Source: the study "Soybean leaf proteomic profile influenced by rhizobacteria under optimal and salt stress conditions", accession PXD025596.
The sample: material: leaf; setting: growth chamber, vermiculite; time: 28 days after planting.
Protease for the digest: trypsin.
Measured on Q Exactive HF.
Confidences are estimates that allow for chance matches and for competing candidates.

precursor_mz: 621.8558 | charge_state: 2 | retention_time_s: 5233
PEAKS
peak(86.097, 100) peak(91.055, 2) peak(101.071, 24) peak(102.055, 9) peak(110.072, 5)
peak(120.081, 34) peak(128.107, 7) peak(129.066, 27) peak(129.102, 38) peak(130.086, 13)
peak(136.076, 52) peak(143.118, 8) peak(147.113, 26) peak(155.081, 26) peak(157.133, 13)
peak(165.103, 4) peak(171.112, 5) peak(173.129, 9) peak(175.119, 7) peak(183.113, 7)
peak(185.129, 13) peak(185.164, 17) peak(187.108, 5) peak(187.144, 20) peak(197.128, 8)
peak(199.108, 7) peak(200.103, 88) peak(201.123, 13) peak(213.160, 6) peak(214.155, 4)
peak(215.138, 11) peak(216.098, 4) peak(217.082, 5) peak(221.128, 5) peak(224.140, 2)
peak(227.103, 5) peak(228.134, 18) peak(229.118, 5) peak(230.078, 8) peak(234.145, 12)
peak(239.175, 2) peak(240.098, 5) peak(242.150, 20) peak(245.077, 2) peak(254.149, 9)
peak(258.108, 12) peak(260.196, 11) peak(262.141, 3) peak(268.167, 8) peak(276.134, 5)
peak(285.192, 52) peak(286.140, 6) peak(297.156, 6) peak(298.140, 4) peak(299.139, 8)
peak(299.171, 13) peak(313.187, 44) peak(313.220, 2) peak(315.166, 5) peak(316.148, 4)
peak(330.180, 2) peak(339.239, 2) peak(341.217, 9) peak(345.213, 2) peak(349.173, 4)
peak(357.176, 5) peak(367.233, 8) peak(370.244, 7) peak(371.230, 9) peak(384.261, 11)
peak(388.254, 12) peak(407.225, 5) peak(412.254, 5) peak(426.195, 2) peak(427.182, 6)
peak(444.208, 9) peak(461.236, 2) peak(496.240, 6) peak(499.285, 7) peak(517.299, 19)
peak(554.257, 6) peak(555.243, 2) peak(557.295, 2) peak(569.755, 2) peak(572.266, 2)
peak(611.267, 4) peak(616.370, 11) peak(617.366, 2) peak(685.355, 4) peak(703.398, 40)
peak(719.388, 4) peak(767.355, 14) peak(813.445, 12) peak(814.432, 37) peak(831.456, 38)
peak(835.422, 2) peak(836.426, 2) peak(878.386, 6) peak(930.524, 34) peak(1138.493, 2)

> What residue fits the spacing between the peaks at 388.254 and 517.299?
Subtraction gives 129.045, which matches the residue mass of glutamate (E) (129.043).

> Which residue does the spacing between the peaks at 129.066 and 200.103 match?
The residue mass of alanine (A) is 71.037, which matches the gap of 71.037.

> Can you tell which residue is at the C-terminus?
K, that is, lysine.

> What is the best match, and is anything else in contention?
AGALVQSVEQLK
Match probability: 99%
Alternatives: none found

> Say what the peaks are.
147.113 [y1 +K]; 260.196 [y2 +L]; 388.254 [y3 +Q]; 517.299 [y4 +E]; 616.370 [y5 +V]; 703.398 [y6 +S]; 831.456 [y7 +Q]; 930.524 [y8 +V]; 129.066 [b2 +AG]; 200.103 [b3 +A]; 313.187 [b4 +L]; 412.254 [b5 +V]; 129.102 [y1-H2O]; 130.086 [y1-NH3]; 370.244 [y3-H2O]; 371.230 [y3-NH3]; 499.285 [y4-H2O]; 813.445 [y7-H2O]; 814.432 [y7-NH3]; 407.225 [y7-H2O^2+]; 101.071 [a2]; 285.192 [a4]; 384.261 [a5]; 157.133 [internal AL-CO]; 185.129 [internal AL]; 185.164 [internal LV-CO]; 187.108 [internal SV]; 201.123 [internal VE-CO]; 213.160 [internal LV]; 214.155 [internal QL-CO]; 216.098 [internal QS]; 228.134 [internal VQ]; 229.118 [internal VE]; 240.098 [internal EQ-H2O]; 242.150 [internal QL]; 258.108 [internal EQ]; 297.156 [internal VQS-H2O]; 298.140 [internal SVE-H2O]; 315.166 [internal VQS]; 316.148 [internal SVE]; 341.217 [internal LVQ]; 357.176 [internal VEQ]; 444.208 [internal QSVE]; 86.097 [immonium L/I]; 102.055 [immonium E]

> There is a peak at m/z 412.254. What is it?
At m/z 412.254: b5, corresponding to the first 5 residues (AGALV), charge 1+.

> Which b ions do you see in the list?
b2, b3, b4 and b5.

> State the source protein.
NAD(P)-binding domain-containing protein (LOC100802919, A0A0R0HG02), residues 148 to 159; the same sequence is also encoded elsewhere (other genes: 2).